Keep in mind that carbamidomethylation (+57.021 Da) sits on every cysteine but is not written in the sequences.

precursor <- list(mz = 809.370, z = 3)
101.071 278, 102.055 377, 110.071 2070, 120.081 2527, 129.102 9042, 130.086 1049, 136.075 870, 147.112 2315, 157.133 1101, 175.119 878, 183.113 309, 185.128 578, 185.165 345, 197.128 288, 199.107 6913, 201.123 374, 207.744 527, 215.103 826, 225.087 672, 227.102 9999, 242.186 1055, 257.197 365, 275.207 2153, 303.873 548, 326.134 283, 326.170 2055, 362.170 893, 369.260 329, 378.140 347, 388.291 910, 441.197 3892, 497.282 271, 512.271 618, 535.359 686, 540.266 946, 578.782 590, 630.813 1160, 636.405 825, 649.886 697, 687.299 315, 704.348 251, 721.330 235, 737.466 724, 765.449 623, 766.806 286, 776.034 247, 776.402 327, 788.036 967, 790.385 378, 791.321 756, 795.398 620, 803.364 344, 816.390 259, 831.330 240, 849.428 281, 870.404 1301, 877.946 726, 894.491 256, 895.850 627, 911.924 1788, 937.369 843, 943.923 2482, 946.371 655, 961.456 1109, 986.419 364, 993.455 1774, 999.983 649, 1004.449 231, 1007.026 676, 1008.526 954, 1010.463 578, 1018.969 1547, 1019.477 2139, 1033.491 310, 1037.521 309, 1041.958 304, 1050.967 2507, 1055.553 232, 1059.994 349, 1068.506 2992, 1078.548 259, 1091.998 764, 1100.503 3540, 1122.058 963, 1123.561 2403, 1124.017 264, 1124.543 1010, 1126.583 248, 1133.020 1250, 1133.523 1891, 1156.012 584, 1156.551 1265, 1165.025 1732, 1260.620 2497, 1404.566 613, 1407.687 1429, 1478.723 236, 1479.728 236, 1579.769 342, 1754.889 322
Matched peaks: y1 = 147.112, y2 = 275.207, y3 = 388.291, y4 = 535.359, y5 = 636.405, y6 = 765.449, y7 = 894.491, y8 = 1008.526, y9 = 1123.561, y10 = 1260.620, y10++ = 630.813, y11 = 1407.687, y11++ = 704.348, y12 = 1478.723, y13 = 1579.769, y13++ = 790.385, y14++ = 870.404, y15++ = 943.923, y16++ = 993.455, y17++ = 1050.967, y18++ = 1100.503, y19++ = 1165.025, b2 = 227.102, b3 = 326.170, b4 = 441.197, b5 = 540.266, b6 = 687.299, b13++ = 766.806, b14++ = 831.330, b15++ = 895.850, b16++ = 946.371, y1-H2O = 129.102, y1-NH3 = 130.086, y2-H2O = 257.197, y15-CH4SO++ = 911.924, y16-CH4SO++ = 961.456, y17-CH4SO++ = 1018.969, y17-H2O++ = 1041.958, y18-CH4SO++ = 1068.506, y18-NH3++ = 1091.998, y19-CH4SO++ = 1133.020, y19-H2O++ = 1156.012, b16-H2O++ = 937.369, a2 = 199.107, a5 = 512.271, precursor-CH4SO+++ = 788.036, precursor-H2O+++ = 803.364, VD internal = 215.103, LK internal = 242.186, imm E = 102.055, imm H = 110.071, imm F = 120.081, y17-CH4SO++ iso1 = 1019.477, y19-CH4SO++ iso1 = 1133.523, y12 iso1 = 1479.728
Sequences that fit:
* PEVDVM[Oxidation]CTAFHDNEETFLKK [very strong]
Mods: oxidation on M6; Share of listed intensity explained: 80%; Backbone bonds with an ion: 19 of 19; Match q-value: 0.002; Measured neutral mass: 2425.088 Da; Order not shown by the fragments: none

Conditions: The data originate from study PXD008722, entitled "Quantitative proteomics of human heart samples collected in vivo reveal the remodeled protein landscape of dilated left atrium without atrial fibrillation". Material from Homo sapiens was analysed. Proteolysis was carried out with trypsin. Measured on Q Exactive (HCD).